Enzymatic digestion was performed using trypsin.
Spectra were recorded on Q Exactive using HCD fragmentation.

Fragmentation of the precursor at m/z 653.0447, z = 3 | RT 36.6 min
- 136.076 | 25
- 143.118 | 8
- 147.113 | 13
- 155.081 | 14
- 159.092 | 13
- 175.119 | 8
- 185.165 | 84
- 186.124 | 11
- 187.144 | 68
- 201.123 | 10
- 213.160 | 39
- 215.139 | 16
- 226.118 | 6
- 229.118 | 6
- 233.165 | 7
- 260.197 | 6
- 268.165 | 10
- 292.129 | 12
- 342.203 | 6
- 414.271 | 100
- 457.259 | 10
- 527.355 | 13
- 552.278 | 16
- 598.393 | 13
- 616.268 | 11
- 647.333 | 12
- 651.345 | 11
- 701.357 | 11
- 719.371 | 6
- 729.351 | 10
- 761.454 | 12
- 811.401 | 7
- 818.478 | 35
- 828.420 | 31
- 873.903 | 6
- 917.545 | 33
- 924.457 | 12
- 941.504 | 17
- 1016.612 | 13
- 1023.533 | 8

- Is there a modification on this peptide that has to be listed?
  Negative.

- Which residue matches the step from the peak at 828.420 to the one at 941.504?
  The match is leucine or isoleucine (L/I): gap 113.084, residue mass 113.084.

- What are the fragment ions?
  147.113 [y1], 260.197 [y2], 414.271 [y4], 527.355 [y5], 598.393 [y6], 761.454 [y7], 818.478 [y8], 917.545 [y9], 1016.612 [y10], 213.160 [b2], 828.420 [b8], 941.504 [b9], 811.401 [b8-NH3], 185.165 [a2], 155.081 [int(PG)], 186.124 [int(GK)], 201.123 [int(IS)], 268.165 [int(LPG)], 292.129 [int(GYA)], 136.076 [imm Y]

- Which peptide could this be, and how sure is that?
  VISDGKNNIVVGYALPGLK 99%

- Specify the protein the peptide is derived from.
  Chromosome partition protein Smc (smc_6, C7G8J1), residues 243 to 261.

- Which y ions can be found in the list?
  y1, y2, y4, y5, y6, y7, y8, y9 and y10.